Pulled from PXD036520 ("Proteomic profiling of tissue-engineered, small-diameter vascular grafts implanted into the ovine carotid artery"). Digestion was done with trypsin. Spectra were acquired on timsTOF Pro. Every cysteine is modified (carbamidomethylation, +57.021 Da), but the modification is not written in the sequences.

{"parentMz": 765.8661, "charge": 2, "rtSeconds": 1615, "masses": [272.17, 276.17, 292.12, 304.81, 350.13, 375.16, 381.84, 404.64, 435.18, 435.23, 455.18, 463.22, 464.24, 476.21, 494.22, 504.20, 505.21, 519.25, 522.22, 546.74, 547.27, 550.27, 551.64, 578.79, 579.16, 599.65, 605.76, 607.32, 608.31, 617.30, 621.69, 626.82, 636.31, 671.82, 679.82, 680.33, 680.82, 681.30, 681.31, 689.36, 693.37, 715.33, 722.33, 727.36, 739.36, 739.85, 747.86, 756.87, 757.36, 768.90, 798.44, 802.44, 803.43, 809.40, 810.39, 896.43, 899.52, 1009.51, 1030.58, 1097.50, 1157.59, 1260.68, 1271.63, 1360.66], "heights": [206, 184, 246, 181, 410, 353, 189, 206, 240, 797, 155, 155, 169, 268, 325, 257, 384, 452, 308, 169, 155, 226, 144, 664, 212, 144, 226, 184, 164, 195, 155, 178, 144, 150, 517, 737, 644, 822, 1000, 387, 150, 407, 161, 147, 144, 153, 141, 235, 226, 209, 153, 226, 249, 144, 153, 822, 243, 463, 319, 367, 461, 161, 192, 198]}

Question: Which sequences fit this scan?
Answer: TASDFISKMDYPR
Certainty: high, 99%

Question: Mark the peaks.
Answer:
ion	m/z
y5	681.30
y7	896.43
y3	435.23
y9++	578.79
y11++	679.82
y8	1009.51
SDF internal	350.13
b4	375.16
a5	494.22
b5	522.22
b5-H2O	504.20
prec-H2O++	756.87
y4	550.27
prec-NH3++	757.36
y2	272.17
b6-H2O	617.30
y10	1271.63
b7	722.33
SDFI internal	463.22
y10++	636.31
y6	809.40

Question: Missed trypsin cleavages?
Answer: It contains 1, located after K8.

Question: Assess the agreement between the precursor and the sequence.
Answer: The deviation from the calculated m/z of 765.8665 is -0.5 ppm.

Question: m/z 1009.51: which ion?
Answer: m/z 1009.51 is due to y8, that is, the last 8 residues (ISKMDYPR), charge 1+.

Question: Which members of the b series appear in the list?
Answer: b4, b5 and b7.